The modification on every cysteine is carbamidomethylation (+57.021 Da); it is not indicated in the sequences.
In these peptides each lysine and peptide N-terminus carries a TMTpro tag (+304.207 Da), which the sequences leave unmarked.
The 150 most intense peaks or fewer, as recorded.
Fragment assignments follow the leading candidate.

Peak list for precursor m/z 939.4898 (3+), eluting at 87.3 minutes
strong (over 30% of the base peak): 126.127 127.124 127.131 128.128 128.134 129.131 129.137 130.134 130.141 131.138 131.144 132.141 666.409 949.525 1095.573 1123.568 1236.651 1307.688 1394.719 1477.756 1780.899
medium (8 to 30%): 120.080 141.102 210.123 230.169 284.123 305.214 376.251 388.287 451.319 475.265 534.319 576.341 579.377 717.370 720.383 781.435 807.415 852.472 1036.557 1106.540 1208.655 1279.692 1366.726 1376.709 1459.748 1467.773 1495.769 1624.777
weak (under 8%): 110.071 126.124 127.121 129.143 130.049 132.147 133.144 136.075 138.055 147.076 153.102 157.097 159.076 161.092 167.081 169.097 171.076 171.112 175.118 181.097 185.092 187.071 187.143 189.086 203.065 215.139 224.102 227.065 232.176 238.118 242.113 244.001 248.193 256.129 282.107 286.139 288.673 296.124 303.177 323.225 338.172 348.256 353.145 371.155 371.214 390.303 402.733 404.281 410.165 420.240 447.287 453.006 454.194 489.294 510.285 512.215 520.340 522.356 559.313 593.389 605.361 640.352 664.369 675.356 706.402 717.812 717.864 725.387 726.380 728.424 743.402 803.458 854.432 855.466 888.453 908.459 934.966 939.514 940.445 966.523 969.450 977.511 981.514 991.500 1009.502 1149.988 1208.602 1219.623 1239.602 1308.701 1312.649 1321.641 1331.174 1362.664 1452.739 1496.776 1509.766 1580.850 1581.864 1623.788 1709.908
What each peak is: 147.076 (y(1)), 579.377 (y(2)), 666.409 (y(3)), 781.435 (y(4)), 852.472 (y(5)), 949.525 (y(6)), 475.265 (y(6)^2), 1036.557 (y(7)), 1208.602 (y(9)), 1509.766 (y(12)), 420.240 (b(1)), 576.341 (b(2)), 288.673 (b(2)^2), 1123.568 (b(7)), 1236.651 (b(8)), 1307.688 (b(9)), 1394.719 (b(10)), 1495.769 (b(11)), 1780.899 (b(14)), 559.313 (b(2)-NH3), 743.402 (b(4)-NH3), 1106.540 (b(7)-NH3), 1219.623 (b(8)-NH3), 1376.709 (b(10)-H2O), 1477.756 (b(11)-H2O), 1009.502 (b(17)-H2O^2), 1095.573 (a(7)), 1208.655 (a(8)), 1279.692 (a(9)), 1366.726 (a(10)), 1467.773 (a(11)), 141.102 (internal PA-CO), 157.097 (internal PS-CO), 159.076 (internal AS), 161.092 (internal ST-CO), 167.081 (internal PS-H2O), 169.097 (internal PA), 171.076 (internal ST-H2O), 171.112 (internal LG), 185.092 (internal PS), 187.071 (internal AD), 187.143 (internal TL-CO), 189.086 (internal ST), 203.065 (internal DS), 215.139 (internal TL), 238.118 (internal SPA-H2O), 256.129 (internal SPA), 284.123 (internal PAD), 286.139 (internal LGD), 371.155 (internal DSPA), 520.340 (internal SK), 706.402 (internal ADSK), 803.458 (internal PADSK), 120.080 (Imm-F), 305.214 (tag ion), 126.124 (reporter), 126.127 (reporter), 127.121 (reporter), 127.124 (reporter), 127.131 (reporter), 128.128 (reporter), 128.134 (reporter), 129.131 (reporter), 129.137 (reporter), 129.143 (reporter), 130.134 (reporter), 130.141 (reporter), 131.138 (reporter), 131.144 (reporter), 132.141 (reporter), 132.147 (reporter), 133.144 (reporter), 1308.701 (b(9) 13C), 1496.776 (b(11) 13C)
Proposed sequence: DRPSFSEIASTLGDSPADSKQ, 0.99
Mods: only the fixed ones; Chemical formula: C108[13C]14H196N28[15N]4O43; Theoretical neutral mass: 2815.4485 Da; Precursor mass error: -0.3 ppm; Explained intensity: 83%; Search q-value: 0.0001; Protein's organism: Mus musculus; Measured neutral mass: 2815.448 Da

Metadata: Sample organism: Mus musculus. Conditions of this sample: material: chondrocytes; extract: total protein (unenriched); fraction: 12. Cleavage enzyme: trypsin. Instrument for these spectra: Orbitrap Fusion Lumos.